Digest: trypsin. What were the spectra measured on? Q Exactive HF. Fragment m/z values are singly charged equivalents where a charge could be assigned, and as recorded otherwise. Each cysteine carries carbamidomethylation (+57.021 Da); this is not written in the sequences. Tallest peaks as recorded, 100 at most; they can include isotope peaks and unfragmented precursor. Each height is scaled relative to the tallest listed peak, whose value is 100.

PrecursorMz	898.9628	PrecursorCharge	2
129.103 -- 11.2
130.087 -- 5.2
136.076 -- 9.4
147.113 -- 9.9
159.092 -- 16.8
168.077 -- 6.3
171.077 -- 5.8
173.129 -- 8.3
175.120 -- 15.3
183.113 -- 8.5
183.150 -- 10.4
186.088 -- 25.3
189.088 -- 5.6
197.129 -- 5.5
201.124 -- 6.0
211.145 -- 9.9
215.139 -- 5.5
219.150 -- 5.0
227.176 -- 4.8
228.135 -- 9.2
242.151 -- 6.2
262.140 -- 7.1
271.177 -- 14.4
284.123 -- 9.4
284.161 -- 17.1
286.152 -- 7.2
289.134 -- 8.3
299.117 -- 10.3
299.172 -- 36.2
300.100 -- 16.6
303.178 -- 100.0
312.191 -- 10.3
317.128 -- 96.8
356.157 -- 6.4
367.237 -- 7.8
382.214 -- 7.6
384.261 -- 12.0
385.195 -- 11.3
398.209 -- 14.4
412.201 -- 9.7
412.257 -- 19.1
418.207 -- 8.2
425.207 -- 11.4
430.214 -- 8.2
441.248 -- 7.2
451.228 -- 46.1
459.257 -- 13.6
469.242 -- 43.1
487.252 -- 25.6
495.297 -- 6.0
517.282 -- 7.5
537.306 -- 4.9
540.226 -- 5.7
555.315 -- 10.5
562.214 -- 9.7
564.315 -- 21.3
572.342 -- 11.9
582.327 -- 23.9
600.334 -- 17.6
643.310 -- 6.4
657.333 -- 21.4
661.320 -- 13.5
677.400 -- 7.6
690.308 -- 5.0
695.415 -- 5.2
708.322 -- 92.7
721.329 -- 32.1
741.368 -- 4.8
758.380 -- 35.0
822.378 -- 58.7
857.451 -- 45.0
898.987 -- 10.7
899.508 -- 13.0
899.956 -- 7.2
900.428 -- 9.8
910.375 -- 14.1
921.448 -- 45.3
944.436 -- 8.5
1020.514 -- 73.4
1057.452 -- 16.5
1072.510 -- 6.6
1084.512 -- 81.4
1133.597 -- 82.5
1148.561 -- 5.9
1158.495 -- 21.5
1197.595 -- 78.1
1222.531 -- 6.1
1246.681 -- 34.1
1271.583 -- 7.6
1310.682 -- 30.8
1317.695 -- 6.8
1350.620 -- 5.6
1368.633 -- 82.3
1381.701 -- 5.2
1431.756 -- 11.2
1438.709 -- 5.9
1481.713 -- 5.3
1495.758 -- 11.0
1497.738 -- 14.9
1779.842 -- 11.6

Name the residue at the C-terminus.
The residue is arginine (R).

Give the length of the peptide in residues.
It has 17 residues.

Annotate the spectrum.
| m/z | ion |
|---|---|
| 175.120 | y1 +R |
| 303.178 | y2 +Q |
| 418.207 | y3 +D |
| 721.329 | y6 +GM(ox)V |
| 822.378 | y7 +T |
| 921.448 | y8 +V |
| 1084.512 | y9 +Y |
| 1197.595 | y10 +L |
| 1310.682 | y11 +I |
| 1495.758 | y14 +GGA |
| 189.088 | b2 +ST |
| 487.252 | b6 |
| 600.334 | b7 +I |
| 286.152 | y2-NH3 |
| 657.333 | y6-CH4SO |
| 758.380 | y7-CH4SO |
| 857.451 | y8-CH4SO |
| 1020.514 | y9-CH4SO |
| 1133.597 | y10-CH4SO |
| 1246.681 | y11-CH4SO |
| 1431.756 | y14-CH4SO |
| 171.077 | b2-H2O |
| 284.161 | b3-H2O |
| 469.242 | b6-H2O |
| 582.327 | b7-H2O |
| 695.415 | b8-H2O |
| 459.257 | a6 |
| 572.342 | a7 |
| 186.088 | GGA internal |
| 228.135 | LGG internal |
| 242.151 | GAI internal |
| 299.172 | LGGA internal |
| 136.076 | imm(Y) |

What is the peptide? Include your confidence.
STLGGAILYVTGM(ox)VDQR (prob. 99%)

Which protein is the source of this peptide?
Elongation factor 1-alpha (SMACR_03426, A0A8S8ZCE2), residues 315 to 331.